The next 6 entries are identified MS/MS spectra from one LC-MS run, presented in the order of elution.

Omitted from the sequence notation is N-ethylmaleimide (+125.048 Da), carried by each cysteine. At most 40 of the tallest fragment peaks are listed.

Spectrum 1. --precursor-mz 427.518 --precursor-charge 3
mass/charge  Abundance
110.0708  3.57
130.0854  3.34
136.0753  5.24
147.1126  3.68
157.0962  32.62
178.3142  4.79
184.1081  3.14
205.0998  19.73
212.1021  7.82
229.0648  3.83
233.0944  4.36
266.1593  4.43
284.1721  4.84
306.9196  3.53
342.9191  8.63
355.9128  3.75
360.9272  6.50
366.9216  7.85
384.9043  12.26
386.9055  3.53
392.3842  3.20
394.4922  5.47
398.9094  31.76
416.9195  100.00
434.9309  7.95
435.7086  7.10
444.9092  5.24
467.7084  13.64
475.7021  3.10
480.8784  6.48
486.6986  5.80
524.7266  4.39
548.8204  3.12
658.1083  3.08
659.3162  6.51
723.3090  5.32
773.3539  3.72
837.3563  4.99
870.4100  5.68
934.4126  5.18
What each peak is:
m/z 110.0708: imm H
m/z 130.0854: y1-NH3
m/z 136.0753: imm Y
m/z 147.1126: y1
m/z 205.0998: a2
m/z 233.0944: b2
m/z 266.1593: y2-H2O
m/z 284.1721: y2
m/z 435.7086: y7-CH4SO^2+
m/z 467.7084: y7^2+
m/z 524.7266: y8^2+
m/z 659.3162: y5-CH4SO
m/z 723.3090: y5
m/z 773.3539: y6-CH4SO
m/z 837.3563: y6
m/z 870.4100: y7-CH4SO
m/z 934.4126: y7
Leading candidate: TMNPNYM(ox)EHK
Reliability: 99%

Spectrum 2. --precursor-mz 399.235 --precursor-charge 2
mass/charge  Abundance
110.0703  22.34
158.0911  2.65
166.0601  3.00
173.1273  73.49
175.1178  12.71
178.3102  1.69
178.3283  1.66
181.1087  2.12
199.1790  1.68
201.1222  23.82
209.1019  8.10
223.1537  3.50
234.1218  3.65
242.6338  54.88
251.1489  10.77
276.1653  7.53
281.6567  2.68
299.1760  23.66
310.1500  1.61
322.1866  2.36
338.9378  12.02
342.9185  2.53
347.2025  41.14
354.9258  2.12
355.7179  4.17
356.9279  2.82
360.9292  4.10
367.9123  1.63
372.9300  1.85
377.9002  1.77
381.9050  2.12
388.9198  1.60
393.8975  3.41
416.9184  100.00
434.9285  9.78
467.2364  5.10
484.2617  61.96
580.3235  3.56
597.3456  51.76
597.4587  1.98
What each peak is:
m/z 110.0703: imm H
m/z 158.0911: y1-NH3
m/z 173.1273: a2
m/z 175.1178: y1
m/z 181.1087: int. HA-CO
m/z 201.1222: b2
m/z 209.1019: int. HA
m/z 223.1537: int. LH-CO
m/z 234.1218: y4-NH3^2+
m/z 242.6338: y4^2+
m/z 251.1489: int. LH
m/z 276.1653: y2
m/z 299.1760: y5^2+
m/z 310.1500: int. HAT
m/z 322.1866: int. LHA
m/z 347.2025: y3
m/z 355.7179: y6^2+
m/z 467.2364: y4-NH3
m/z 484.2617: y4
m/z 580.3235: y5-NH3
m/z 597.3456: y5
Leading candidate: SLLHATR
Reliability: 99%

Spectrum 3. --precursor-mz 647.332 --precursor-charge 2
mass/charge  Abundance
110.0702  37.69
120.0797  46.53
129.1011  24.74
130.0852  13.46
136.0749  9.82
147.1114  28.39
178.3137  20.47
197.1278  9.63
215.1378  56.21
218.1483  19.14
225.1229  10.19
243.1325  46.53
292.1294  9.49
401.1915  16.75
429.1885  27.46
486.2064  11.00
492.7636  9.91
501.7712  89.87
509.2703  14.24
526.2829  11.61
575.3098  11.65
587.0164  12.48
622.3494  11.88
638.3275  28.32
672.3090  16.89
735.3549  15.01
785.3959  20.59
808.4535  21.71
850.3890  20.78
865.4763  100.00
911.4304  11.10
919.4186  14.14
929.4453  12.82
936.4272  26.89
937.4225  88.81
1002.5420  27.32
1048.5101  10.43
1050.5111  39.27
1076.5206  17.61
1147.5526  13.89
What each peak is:
m/z 110.0702: imm H
m/z 120.0797: imm F
m/z 129.1011: y1-H2O
m/z 130.0852: y1-NH3
m/z 147.1114: y1
m/z 218.1483: y2
m/z 292.1294: b3
m/z 401.1915: a4
m/z 429.1885: b4
m/z 486.2064: b5
m/z 492.7636: y10-H2O^2+
m/z 501.7712: y10^2+
m/z 509.2703: y5
m/z 575.3098: y11^2+
m/z 622.3494: y6
m/z 638.3275: precursor-H2O^2+
m/z 672.3090: b7
m/z 785.3959: b8
m/z 808.4535: y8
m/z 865.4763: y9
m/z 911.4304: b10-H2O
m/z 929.4453: b10
m/z 1002.5420: y10
m/z 1076.5206: b11
m/z 1147.5526: b12
Leading candidate: SGFHGSVISGFAK
Reliability: 99%

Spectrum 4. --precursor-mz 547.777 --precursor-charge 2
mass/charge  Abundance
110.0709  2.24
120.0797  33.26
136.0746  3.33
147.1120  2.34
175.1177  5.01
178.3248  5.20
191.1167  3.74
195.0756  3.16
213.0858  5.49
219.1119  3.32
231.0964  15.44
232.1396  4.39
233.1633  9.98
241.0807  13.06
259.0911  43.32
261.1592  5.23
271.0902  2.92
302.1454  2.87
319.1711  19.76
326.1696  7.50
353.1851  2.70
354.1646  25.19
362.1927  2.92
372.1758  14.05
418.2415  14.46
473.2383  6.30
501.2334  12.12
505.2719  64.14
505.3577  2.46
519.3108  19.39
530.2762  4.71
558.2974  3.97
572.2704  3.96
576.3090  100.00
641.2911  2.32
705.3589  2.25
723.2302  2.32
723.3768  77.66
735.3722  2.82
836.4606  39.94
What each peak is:
m/z 120.0797: imm F
m/z 175.1177: y1
m/z 191.1167: int. FA-CO
m/z 219.1119: int. FA
m/z 231.0964: a2
m/z 232.1396: y2
m/z 233.1633: int. LF-CO
m/z 241.0807: b2-H2O
m/z 259.0911: b2
m/z 261.1592: int. LF
m/z 302.1454: y3-NH3
m/z 319.1711: y3
m/z 353.1851: y7-H2O^2+
m/z 354.1646: b3-H2O
m/z 362.1927: y7^2+
m/z 372.1758: b3
m/z 418.2415: y4
m/z 501.2334: b4-H2O
m/z 505.2719: y5
m/z 558.2974: y6-H2O
m/z 572.2704: b5-H2O
m/z 576.3090: y6
m/z 723.3768: y7
m/z 836.4606: y8
Leading candidate: EELFASVSGR
Reliability: 99%

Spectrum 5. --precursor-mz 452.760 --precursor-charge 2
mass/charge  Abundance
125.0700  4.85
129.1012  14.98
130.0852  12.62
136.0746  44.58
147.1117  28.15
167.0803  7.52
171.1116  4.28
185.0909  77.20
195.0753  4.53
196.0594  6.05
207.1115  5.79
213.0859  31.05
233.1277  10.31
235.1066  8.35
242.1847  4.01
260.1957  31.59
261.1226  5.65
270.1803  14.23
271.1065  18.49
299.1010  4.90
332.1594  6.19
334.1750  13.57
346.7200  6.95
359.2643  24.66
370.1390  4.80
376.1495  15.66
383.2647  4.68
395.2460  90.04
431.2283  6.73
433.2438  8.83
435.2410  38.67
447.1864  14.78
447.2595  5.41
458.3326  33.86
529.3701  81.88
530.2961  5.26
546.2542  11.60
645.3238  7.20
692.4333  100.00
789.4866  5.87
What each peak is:
m/z 129.1012: y1-H2O
m/z 130.0852: y1-NH3
m/z 136.0746: imm Y
m/z 147.1117: y1
m/z 171.1116: int. AV
m/z 185.0909: a2
m/z 195.0753: b2-H2O
m/z 207.1115: int. YA-CO
m/z 213.0859: b2
m/z 233.1277: int. PY-CO
m/z 235.1066: int. YA
m/z 242.1847: y2-H2O
m/z 260.1957: y2
m/z 261.1226: int. PY
m/z 270.1803: int. AVV
m/z 332.1594: int. PYA
m/z 334.1750: int. YAV
m/z 346.7200: y6^2+
m/z 359.2643: y3
m/z 376.1495: b3
m/z 383.2647: int. AVVL
m/z 395.2460: y7^2+
m/z 431.2283: int. PYAV
m/z 433.2438: int. YAVV
m/z 447.1864: b4
m/z 458.3326: y4
m/z 529.3701: y5
m/z 530.2961: int. PYAVV
m/z 546.2542: b5
m/z 645.3238: b6
m/z 692.4333: y6
m/z 789.4866: y7
Leading candidate: DPYAVVLK
Reliability: 99%

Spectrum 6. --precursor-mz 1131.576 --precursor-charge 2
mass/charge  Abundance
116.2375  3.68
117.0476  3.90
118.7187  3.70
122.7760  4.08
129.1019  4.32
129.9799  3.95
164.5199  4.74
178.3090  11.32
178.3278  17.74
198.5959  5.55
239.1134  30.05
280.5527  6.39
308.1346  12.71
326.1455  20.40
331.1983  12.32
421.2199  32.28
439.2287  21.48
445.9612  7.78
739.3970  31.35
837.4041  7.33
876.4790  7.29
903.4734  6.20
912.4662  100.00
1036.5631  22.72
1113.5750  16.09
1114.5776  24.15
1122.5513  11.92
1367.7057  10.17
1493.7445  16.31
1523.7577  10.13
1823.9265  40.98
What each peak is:
m/z 129.1019: y1-H2O
m/z 239.1134: b2
m/z 308.1346: b3-H2O
m/z 326.1455: b3
m/z 331.1983: y3
m/z 421.2199: b4-H2O
m/z 439.2287: b4
m/z 739.3970: y7
m/z 912.4662: y17^2+
m/z 1036.5631: y10
m/z 1367.7057: y13
m/z 1523.7577: b14
m/z 1823.9265: y17
Leading candidate: THSIPPFDTVMPVTPPVDPSK
Reliability: 90%

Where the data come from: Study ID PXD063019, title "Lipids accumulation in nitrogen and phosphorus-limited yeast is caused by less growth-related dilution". Species in the dataset: Yarrowia lipolytica and Rhodotorula toruloides. Sample conditions: strain: IFO0880; material: cells; method: label-free data-dependent acquisition, Orbitrap Fusion Lumos. Enzyme: trypsin. Fragmentation method: HCD.